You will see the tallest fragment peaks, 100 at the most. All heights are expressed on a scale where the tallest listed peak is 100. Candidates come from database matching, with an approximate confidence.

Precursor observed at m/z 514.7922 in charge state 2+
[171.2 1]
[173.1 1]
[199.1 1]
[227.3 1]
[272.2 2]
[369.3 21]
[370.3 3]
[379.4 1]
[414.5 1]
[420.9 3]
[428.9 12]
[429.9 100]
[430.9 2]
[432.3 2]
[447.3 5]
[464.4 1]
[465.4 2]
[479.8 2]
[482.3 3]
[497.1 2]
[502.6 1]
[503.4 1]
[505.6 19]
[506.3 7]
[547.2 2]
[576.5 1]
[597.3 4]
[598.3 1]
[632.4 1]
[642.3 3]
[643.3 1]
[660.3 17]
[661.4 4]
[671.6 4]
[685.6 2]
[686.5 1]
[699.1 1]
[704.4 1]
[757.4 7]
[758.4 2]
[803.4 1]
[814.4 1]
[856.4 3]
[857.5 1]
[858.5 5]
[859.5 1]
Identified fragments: 506.3 is y4; 660.3 is y6 +PG; 858.5 is y8 +PT; 429.9 is y8(2+); 369.3 is b4; 642.3 is y6-H2O; 420.9 is y8-H2O(2+); 505.6 is p-H2O(2+); 370.3 is b4 iso1; 643.3 is y6-H2O iso1; 661.4 is y6 iso1; 859.5 is y8 iso1
Proposed sequence: VAPTPGPYVK
ID confidence: high
Modifications: none
Elemental formula: C49H77N11O13
Precursor error: -0.4 ppm
Matched intensity: 70%
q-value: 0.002
Residues whose order the peaks leave open: V1-A2, P3-T4, P5-G6, P7-K10

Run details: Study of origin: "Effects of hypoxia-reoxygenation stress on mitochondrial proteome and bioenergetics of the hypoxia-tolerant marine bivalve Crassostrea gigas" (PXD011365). Taxon: Magallana gigas. Sample details: material: gill mitochondria; extract: phosphoprotein-enriched mitochondrial proteins. Proteolytic enzyme: trypsin. Expect fragment mass errors of up to 0.5 m/z.